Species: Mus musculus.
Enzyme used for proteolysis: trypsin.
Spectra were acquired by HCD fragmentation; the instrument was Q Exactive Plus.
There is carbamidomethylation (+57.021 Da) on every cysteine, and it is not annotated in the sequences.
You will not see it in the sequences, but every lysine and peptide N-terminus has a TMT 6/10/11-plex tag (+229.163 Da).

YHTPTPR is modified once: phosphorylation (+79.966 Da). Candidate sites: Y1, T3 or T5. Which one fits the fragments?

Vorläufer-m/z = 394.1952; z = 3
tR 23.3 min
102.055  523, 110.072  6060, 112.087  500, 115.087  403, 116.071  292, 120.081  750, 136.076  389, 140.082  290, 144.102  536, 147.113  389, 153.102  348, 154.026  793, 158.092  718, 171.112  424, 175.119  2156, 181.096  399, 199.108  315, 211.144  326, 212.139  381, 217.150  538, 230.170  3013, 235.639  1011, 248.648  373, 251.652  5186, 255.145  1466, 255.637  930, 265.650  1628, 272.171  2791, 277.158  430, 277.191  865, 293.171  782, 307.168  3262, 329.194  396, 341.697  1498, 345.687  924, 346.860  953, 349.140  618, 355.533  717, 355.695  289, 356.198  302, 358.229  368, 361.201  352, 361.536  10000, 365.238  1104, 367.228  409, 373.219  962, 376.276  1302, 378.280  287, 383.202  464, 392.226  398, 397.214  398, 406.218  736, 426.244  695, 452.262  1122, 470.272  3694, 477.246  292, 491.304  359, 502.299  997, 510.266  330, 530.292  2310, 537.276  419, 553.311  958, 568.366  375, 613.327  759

The modification lies on T3, hence YHT[Phospho]PTPR. Ion evidence (b2 2+ at 265.650 and b2 at 530.292) fits T3, not Y1. y4 2+ at 235.639, y3 at 373.219 and y4 at 470.272 will fit T3 but will not fit T5.

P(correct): 99%
Assigned peaks: y1 (175.119) | y2 (272.171) | y3 (373.219) | y4 (470.272) | y4 2+ (235.639) | b2 (530.292) | b2 2+ (265.650) | y1-NH3 (158.092) | y2-NH3 (255.145) | y4-H2O (452.262) | y5-H3PO4 (553.311) | y5-H3PO4 2+ (277.158) | y6-H3PO4 2+ (345.687) | b3-H3PO4 (613.327) | b3-H3PO4 2+ (307.168) | b4-H3PO4 2+ (355.695) | b5-H3PO4 2+ (406.218) | a1 (365.238) | a2 (502.299) | p-H3PO4 3+ (361.536) | PT-CO internal (171.112) | PT-H2O internal (181.096) | PT internal (199.108) | imm(H) (110.072) | imm(R-NH3) (112.087) | imm(Y) (136.076) | cleaved tag (230.170)